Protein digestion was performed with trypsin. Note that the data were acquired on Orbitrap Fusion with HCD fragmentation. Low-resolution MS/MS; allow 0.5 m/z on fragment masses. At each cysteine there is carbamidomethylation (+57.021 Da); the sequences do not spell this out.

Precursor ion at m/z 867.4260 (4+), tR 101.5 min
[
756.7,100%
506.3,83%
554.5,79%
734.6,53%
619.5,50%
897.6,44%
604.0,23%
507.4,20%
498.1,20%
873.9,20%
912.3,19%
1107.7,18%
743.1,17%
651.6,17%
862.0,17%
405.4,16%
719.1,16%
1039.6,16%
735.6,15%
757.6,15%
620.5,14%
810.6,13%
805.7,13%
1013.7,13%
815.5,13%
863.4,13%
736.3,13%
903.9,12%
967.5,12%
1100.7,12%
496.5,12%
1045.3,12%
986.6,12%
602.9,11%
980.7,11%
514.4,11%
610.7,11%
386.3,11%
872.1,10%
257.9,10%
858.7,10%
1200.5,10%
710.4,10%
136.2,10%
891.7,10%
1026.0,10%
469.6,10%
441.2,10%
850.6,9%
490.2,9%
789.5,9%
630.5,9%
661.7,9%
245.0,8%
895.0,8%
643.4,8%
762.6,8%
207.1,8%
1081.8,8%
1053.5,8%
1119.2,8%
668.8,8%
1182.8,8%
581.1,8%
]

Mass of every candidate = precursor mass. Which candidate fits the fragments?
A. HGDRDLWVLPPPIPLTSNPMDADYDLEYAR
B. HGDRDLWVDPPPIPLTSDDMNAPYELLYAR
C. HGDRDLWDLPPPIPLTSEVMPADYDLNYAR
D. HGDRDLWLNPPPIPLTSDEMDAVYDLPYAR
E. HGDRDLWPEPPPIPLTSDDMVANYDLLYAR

Choice D, HGDRDLWLNPPPIPLTSDEMDAVYDLPYAR.

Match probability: 0.99
Peak identities: 136.2 Imm-Y, 506.3 y4, 507.4 y4+i, 554.5 b9²⁺, 619.5 y5, 620.5 y5+i, 651.6 b11²⁺, 734.6 y6, 735.6 y6+i, 756.7 b13²⁺, 873.9 y15²⁺, 897.6 y7, 912.3 b16²⁺, 1053.5 y27³⁺, 1107.7 b9, 1182.8 y10